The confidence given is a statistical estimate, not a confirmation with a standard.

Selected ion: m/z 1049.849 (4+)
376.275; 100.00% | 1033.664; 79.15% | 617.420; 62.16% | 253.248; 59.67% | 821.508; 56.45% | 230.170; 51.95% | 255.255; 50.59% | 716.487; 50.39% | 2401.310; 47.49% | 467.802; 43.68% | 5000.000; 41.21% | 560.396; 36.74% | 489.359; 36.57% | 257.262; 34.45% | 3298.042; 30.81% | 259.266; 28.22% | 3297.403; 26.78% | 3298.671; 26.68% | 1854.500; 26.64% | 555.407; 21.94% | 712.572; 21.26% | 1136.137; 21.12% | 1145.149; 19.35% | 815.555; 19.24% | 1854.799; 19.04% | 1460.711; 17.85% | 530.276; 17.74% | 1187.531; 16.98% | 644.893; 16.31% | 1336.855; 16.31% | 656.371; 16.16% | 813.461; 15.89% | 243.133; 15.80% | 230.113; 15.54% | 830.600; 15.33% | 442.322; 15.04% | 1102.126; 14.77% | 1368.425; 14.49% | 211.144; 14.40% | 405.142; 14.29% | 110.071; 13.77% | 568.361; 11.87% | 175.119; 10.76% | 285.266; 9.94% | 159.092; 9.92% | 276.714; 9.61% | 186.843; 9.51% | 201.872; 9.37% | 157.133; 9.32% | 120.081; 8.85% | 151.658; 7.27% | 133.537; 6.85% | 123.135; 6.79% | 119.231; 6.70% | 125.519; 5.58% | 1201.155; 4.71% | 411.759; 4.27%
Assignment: [TMT6plex]-LVLHELVTATPHLGASTTEAQEGVAIEIAEAVVGALK[TMT6plex]
Match confidence: fairly confident
Other contenders: none found
Modifications: a TMT 6/10/11-plex tag on the N-terminus and a TMT 6/10/11-plex tag on K37 | Elemental formula: C182[13C]8H317N45[15N]2O58 | Protein match: D-3-phosphoglycerate dehydrogenase (KIW84_065891, A0A9D4WGM7) | Observed mass: 4195.367 Da | Stretches of unproven order: L1-V2, H4-E5, T8-A20, Q21-A31
What each peak is:
- immonium H, 110.071
- cleaved tag, 230.170
- internal-EL, 243.133
- y1, 376.275
- b2, 442.322
- b6++, 467.802
- y2, 489.359
- b3, 555.407
- y3, 560.396
- y4, 617.420
- b10-H2O++, 644.893
- y5, 716.487
- y6, 815.555
- b5, 821.508
- b7, 1033.664
- b20++, 1136.137
- b35++, 1854.500

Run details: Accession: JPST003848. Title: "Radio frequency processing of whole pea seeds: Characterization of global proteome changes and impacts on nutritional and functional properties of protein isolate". In terms of species, the sample is from Lathyrus oleraceus subsp. oleraceus. The sample: material: seed protein isolate. Proteins were subjected to digestion with trypsin. Instrument of acquisition: Q Exactive.